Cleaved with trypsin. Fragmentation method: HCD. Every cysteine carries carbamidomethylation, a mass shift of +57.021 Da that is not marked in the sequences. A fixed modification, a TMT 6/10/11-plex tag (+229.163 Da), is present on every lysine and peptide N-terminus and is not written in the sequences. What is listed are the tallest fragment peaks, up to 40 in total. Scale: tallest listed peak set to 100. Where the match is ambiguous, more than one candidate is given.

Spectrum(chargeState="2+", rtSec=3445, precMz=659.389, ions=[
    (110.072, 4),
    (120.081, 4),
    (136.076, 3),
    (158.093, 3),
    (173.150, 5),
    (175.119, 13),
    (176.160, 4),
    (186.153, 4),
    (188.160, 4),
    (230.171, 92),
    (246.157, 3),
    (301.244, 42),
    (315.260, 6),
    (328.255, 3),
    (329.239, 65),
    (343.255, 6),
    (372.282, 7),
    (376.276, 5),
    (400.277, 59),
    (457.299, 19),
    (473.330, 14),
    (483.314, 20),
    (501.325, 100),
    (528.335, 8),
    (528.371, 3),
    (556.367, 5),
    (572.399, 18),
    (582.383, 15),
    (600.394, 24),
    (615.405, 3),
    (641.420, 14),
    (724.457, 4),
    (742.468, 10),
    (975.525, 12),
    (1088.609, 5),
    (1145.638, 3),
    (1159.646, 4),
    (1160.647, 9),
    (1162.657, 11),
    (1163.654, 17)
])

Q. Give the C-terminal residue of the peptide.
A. R, arginine.

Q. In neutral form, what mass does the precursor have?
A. Take the m/z, subtract 1.00728, multiply what remains by 2, and you get 1316.763 Da.

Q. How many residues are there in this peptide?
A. Residue count: 11.

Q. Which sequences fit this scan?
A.
1. LGGALTVSSQR (very high, 99%)

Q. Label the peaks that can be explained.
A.
* 158.093 = y1-NH3
* 175.119 = y1
* 230.171 = tag ion
* 315.260 = a1
* 343.255 = b1
* 372.282 = a2
* 400.277 = b2
* 457.299 = b3
* 528.335 = b4
* 641.420 = b5
* 724.457 = b6-H2O
* 742.468 = b6
* 975.525 = y10

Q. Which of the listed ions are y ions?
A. y1 and y10.

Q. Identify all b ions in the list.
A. b1, b2, b3, b4, b5 and b6.